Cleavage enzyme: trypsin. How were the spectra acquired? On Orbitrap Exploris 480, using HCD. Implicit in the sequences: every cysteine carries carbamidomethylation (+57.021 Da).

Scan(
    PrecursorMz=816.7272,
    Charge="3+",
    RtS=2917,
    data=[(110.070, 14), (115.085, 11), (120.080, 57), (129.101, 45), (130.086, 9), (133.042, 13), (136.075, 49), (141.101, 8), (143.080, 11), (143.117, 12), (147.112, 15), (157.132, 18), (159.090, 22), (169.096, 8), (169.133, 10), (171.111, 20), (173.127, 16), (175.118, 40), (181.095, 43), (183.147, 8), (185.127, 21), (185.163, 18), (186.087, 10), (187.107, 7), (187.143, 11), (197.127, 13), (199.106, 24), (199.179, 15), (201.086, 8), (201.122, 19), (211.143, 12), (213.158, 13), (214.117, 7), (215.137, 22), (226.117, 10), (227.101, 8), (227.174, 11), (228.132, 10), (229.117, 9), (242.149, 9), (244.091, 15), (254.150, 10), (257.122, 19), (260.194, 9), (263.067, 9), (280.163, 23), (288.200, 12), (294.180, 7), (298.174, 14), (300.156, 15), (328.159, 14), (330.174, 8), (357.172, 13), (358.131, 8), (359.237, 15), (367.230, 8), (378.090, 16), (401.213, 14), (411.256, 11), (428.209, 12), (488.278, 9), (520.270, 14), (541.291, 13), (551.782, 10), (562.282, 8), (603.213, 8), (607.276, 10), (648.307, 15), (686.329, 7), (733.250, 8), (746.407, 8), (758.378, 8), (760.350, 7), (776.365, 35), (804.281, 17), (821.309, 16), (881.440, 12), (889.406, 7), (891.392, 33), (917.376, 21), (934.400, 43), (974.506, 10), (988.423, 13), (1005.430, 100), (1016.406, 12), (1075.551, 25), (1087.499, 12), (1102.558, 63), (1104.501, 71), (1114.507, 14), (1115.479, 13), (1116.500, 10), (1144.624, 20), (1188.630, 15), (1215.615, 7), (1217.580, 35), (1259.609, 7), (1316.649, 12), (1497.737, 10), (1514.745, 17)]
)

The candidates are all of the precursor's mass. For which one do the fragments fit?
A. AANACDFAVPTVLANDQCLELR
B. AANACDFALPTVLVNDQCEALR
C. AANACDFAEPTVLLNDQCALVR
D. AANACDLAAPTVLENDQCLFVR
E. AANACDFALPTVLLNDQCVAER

B, that is, AANACDFALPTVLVNDQCEALR.

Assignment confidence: near certain
Fragment assignments:
115.085 a(2)
120.080 immonium F
133.042 immonium C(cam)
143.080 b(2)
175.118 y(1)
257.122 b(3)
280.163 internal-PTV-H2O
288.200 y(2)
298.174 internal-PTV
328.159 b(4)
358.131 internal-NDQ
359.237 y(3)
411.256 internal-LPTV
488.278 y(4)
603.213 b(6)
648.307 y(5)
733.250 b(7)-NH3
776.365 y(6)
821.309 b(8)
891.392 y(7)
917.376 b(9)-NH3
934.400 b(9)
1005.430 y(8)
1104.501 y(9)
1115.479 b(11)-NH3
1217.580 y(10)
1316.649 y(11)
1514.745 y(13)